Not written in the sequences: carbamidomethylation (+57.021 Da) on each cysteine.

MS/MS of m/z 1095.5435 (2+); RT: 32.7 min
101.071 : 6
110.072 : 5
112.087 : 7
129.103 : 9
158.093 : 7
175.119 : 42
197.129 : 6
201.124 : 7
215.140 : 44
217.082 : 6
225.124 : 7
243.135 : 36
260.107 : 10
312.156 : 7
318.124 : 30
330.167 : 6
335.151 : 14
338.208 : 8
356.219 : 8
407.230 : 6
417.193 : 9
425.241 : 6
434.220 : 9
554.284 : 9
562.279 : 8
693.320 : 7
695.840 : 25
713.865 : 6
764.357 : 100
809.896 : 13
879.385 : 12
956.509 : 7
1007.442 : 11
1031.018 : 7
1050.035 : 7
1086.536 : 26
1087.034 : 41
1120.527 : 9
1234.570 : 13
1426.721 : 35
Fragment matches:
175.119: y1 +R
335.151: y2 +C
434.220: y3 +V
562.279: y4 +Q
693.320: y5 +M
764.357: y6 +A
879.385: y7 +D
1007.442: y8 +Q
1120.527: y9 +L
1234.570: y10 +N
695.840: y11²⁺ +R
809.896: y13²⁺ +VE
1031.018: y17²⁺
243.135: b2 +EI
356.219: b3 +L
956.509: b8
1426.721: b12
713.865: b12²⁺
158.093: y1-NH3
318.124: y2-NH3
417.193: y3-NH3
225.124: b2-H2O
338.208: b3-H2O
425.241: b4-H2O
554.284: b5-H2O
215.140: a2
1086.536: precursor-H2O²⁺
1087.034: precursor-NH3²⁺
201.124: LS internal
217.082: SE internal
260.107: MQ internal
312.156: LSE-H2O internal
330.167: LSE internal
101.071: imm(Q)
112.087: imm(R-NH3)
Candidates, best first:
#1 EILSEVERNLQDAMQVCR: 99%
Molecular formula: C89H152N28O32S2; Calculated mass: 2189.0569 Da; Precursor error: +7.1 ppm; Explained intensity: 95%; Bond coverage: 15 of 17; From protein: T-complex protein 1 subunit gamma (CCT3, P49368); Residues: 382-399; Organism: Homo sapiens; Stretches of unproven order: S4-E5, V6-E7

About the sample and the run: Organism(s): Homo sapiens. Digestion was done with trypsin. Fragmentation was carried out by HCD.